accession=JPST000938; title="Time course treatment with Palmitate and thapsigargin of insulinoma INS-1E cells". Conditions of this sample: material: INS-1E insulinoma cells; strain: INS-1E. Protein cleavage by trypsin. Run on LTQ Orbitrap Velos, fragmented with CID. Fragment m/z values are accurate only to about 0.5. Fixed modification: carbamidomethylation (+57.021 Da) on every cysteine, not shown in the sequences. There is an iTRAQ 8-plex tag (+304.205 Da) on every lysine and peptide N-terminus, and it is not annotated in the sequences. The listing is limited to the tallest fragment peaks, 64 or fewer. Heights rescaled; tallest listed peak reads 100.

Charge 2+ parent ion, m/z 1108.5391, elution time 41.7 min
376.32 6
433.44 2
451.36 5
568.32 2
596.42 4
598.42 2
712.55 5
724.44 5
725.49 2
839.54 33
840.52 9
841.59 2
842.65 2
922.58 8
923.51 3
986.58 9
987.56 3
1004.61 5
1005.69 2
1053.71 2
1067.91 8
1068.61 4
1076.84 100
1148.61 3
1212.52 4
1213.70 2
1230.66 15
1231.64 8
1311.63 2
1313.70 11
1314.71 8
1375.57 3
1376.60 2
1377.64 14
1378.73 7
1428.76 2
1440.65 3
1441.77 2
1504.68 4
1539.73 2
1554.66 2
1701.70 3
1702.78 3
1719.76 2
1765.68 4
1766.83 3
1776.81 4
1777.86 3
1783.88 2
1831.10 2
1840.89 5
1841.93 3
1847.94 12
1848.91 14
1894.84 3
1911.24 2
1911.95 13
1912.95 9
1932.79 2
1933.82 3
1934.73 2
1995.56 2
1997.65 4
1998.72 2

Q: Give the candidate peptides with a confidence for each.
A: AGYQDM[+15.9949]PEYENFK, 99%

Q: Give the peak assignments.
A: {"b5": 839.54, "y7": 1230.66, "y8": 1377.64, "b5 isotope": 840.52, "b6 or y5-H2O": 986.58, "y7 isotope": 1231.64, "y8 isotope": 1378.73, "b1": 376.32, "y12": 1840.89, "y3": 712.55, "y5": 1004.61, "b4": 724.44, "y1": 451.36, "b8": 1212.52, "b3": 596.42, "b12": 1765.68, "b10": 1504.68, "y12 isotope": 1841.93, "b9": 1375.57, "y11": 1783.88, "y5 isotope": 1005.69, "a3": 568.32, "y2": 598.42, "b9 isotope": 1376.60, "b4 isotope": 725.49}

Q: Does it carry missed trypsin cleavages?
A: None were missed.

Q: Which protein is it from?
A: Protein transport protein SEC23 (Sec23b, A0A8I5ZKS5, Rattus norvegicus), residues 672 to 684.